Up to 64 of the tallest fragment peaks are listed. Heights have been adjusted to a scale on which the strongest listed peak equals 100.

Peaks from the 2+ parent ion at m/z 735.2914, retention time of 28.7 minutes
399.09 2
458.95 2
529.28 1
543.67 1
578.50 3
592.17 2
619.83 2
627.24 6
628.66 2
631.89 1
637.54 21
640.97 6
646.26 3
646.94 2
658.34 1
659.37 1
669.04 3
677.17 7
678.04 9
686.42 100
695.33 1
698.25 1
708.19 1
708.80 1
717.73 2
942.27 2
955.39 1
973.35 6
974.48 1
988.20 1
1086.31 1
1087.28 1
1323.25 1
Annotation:
ion	m/z
y8	973.35
y10++ +S(+79.97)L	627.24
y10-H3PO4++	578.50
b4-H3PO4	399.09
p-H3PO4++	686.42
y8 isotope	974.48
Candidates:
  SES(+79.97)LSNC(+57.02)S(+79.97)IGKK [0.60]
  SES(+79.97)LS(+79.97)NC(+57.02)SIGKK [0.25]
The fragments leave the site open.

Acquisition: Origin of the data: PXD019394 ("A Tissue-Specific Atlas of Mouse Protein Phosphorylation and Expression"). Sample origin: Mus musculus. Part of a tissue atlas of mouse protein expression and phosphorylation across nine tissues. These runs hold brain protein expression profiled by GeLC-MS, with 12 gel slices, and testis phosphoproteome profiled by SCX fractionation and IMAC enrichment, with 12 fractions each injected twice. Conditions of this sample: run type: fraction series; material: testis; extract: phosphopeptides, SCX-IMAC enrichment; fraction: 5. Digestion: trypsin. Acquired on LTQ Orbitrap with CID. Fragment masses are of low resolution, good to about 0.5 m/z.